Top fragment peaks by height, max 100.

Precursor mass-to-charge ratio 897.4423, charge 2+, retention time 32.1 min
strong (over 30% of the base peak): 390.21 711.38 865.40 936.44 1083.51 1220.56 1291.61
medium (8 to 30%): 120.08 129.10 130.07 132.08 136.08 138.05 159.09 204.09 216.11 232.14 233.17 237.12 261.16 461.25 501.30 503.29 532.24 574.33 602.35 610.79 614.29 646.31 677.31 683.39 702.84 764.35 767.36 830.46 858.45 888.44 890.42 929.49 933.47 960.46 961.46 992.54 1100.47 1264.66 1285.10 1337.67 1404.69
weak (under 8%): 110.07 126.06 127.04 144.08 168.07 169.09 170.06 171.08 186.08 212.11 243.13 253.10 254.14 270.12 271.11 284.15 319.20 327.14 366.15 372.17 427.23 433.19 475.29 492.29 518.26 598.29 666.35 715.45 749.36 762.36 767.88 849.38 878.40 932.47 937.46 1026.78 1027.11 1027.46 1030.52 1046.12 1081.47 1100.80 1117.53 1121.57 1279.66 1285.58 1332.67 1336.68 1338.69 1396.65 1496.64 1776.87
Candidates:
  FLELAHFATSSQTEGR (0.99)
Modifications: none; Chemical formula: C79H120N22O26; Theoretical neutral mass: 1792.8744 Da; Precursor error: -2.4 ppm; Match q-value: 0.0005; From protein: Cystatin-2 (Q6QD55); Position in protein: 36-51; Protein's organism: Ornithodoros moubata; Precursor neutral mass: 1792.870 Da
Assignments:
110.07  immonium H
120.08  immonium F
232.14  y2
233.17  a2
261.16  b2
390.21  b3
433.19  y8²⁺
475.29  a4
503.29  b4
574.33  b5
610.79  y11²⁺
646.31  y12²⁺
677.31  y6
683.39  a6
702.84  y13²⁺
711.38  b6
764.35  y7
767.36  y14²⁺
830.46  a7
858.45  b7
865.40  y8
888.44  precursor-H2O²⁺
929.49  b8
936.44  y9
937.46  y9 iso1
1030.52  b9
1083.51  y10
1220.56  y11
1291.61  y12
1332.67  b12
1404.69  y13

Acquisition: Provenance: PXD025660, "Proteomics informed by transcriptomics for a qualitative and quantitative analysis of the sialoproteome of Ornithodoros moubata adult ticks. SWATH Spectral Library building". Taxonomy: Ornithodoros moubata. The sample: material: saliva; time: adult, newly moulted, 4 months old; treatment: pilocarpine-stimulated salivation. enzyme=trypsin. The experiment used TripleTOF 6600 as its mass spectrometer.